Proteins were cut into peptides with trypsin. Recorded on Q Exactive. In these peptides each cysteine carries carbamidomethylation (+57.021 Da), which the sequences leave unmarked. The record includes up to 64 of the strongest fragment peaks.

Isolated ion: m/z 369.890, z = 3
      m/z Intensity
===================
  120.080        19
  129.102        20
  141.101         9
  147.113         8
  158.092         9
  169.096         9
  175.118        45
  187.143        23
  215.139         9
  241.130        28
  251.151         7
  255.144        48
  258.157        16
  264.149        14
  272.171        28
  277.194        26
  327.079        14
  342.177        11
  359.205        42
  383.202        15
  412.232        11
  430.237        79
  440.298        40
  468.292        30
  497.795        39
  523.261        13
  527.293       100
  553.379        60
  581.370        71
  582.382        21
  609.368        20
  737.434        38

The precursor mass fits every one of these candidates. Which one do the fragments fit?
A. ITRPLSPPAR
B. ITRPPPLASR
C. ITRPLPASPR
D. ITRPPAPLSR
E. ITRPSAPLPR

Answer: C
Series b and y, matched ions: 8 for A, 6 for B, 11 for C, 6 for D and 6 for E.

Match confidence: 99%
Fragment matches: 141.101 int PA-CO; 158.092 y1-NH3; 169.096 int PA; 175.118 y1; 187.143 a2; 215.139 b2; 255.144 y2-NH3; 258.157 int TR; 264.149 y5(2+); 272.171 y2; 342.177 y3-NH3; 359.205 y3; 412.232 y4-H2O; 430.237 y4; 440.298 a4; 468.292 b4; 497.795 y9(2+); 527.293 y5; 553.379 a5; 581.370 b5; 737.434 y7